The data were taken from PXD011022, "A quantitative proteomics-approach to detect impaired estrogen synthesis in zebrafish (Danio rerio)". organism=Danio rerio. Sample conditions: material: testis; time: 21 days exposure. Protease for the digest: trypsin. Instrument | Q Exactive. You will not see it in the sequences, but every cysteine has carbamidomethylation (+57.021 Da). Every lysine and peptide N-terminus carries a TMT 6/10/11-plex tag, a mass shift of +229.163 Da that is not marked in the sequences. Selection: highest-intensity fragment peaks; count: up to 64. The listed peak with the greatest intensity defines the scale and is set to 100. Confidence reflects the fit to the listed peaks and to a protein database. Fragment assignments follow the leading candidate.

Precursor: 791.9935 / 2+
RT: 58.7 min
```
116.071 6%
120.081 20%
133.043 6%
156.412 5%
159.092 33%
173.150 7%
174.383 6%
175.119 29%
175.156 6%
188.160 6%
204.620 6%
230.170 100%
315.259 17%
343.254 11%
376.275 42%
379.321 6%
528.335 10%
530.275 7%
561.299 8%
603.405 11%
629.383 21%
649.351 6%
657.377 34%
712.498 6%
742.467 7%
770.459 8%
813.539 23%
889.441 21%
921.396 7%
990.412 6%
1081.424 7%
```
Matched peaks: 376.275 = y1, 603.405 = y3, 813.539 = y5, 343.254 = b1, 528.335 = b3, 657.377 = b4, 770.459 = b5, 315.259 = a1, 629.383 = a4, 742.467 = a5, 230.170 = tag ion
Peptide candidates:
#1 IGQELPINIK (firm)
Modified residues: only the fixed ones
Molecular formula: C67[13C]8H129N15[15N]2O19
Calculated monoisotopic mass: 1581.9860 Da
Precursor mass error: -8.5 ppm
Intensity explained: 58%
Bond coverage: 6 of 9
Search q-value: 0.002
Source protein: Cytosolic non-specific dipeptidase isoform X1 (cndp2, A0AC58HXJ6)
Residues: 150-159